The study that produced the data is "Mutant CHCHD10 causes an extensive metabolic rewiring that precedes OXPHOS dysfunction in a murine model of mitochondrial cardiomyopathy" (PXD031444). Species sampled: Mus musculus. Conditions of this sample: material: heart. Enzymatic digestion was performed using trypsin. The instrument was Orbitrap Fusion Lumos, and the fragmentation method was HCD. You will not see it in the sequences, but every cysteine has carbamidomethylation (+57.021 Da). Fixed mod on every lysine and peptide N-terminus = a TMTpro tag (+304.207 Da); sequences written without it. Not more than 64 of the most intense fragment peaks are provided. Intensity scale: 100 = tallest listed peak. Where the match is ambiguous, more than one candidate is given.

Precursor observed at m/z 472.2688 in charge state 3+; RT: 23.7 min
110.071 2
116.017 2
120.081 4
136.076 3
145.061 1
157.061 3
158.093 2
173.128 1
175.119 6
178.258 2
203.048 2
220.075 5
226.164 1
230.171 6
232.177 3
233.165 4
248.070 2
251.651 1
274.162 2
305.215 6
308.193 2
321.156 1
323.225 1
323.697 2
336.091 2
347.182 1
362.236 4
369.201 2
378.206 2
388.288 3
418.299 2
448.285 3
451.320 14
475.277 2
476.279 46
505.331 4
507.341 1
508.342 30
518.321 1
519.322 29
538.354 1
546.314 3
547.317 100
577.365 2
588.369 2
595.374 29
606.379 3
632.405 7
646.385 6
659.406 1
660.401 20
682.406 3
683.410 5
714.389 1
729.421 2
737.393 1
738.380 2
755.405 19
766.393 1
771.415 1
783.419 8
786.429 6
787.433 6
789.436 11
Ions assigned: y1 451.320; y1 2+ 226.164; y2 508.342; y3 595.374; y4 755.405; y4 2+ 378.206; b1 362.236; b2 476.279; b3 547.317; b4 660.401; y3-H2O 577.365; y4-H2O 737.393; y4-NH3 738.380; y4-H2O 2+ 369.201; a2 448.285; a3 519.322; a4 632.405; int SG 145.061; int CS-CO 220.075; int CS 248.070; cleaved tag 305.215
Matches:
* GNAICSGK (0.90)
Modified residues: only the fixed ones; Chemical formula: C47[13C]14H105N13[15N]4O18S; Calculated mass: 1413.7895 Da; Precursor error: -3.5 ppm; Matched intensity: 72%; Backbone bonds with an ion: 7 of 7; Measured neutral mass: 1413.785 Da